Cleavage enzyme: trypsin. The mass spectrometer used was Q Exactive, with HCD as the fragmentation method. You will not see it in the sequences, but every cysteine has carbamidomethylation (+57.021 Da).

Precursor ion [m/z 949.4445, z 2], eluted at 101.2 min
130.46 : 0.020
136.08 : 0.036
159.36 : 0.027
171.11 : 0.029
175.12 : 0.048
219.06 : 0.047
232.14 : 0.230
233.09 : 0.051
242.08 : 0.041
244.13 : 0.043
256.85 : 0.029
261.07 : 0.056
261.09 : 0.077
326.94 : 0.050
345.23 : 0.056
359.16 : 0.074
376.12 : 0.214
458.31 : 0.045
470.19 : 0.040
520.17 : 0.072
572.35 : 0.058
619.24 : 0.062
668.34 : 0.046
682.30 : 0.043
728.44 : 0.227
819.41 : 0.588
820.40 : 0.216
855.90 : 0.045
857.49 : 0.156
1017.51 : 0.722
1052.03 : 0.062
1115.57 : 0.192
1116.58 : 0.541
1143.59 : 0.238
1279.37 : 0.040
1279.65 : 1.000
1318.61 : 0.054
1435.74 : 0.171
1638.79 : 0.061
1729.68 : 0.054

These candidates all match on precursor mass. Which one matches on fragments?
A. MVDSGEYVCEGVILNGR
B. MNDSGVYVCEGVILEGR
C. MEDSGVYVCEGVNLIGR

C.

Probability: 0.99
Annotated peaks: y1 = 175.12, y2 = 232.14, y3 = 345.23, y4 = 458.31, y5 = 572.35, y7 = 728.44, y8 = 857.49, y9 = 1017.51, y10 = 1116.58, y11 = 1279.65, y13 = 1435.74, y15++ = 819.41, b2 = 261.09, b3 = 376.12, b5 = 520.17, b6 = 619.24, a2 = 233.09, int. IG = 171.11, int. SGV = 244.13, int. DSGV = 359.16, imm Y = 136.08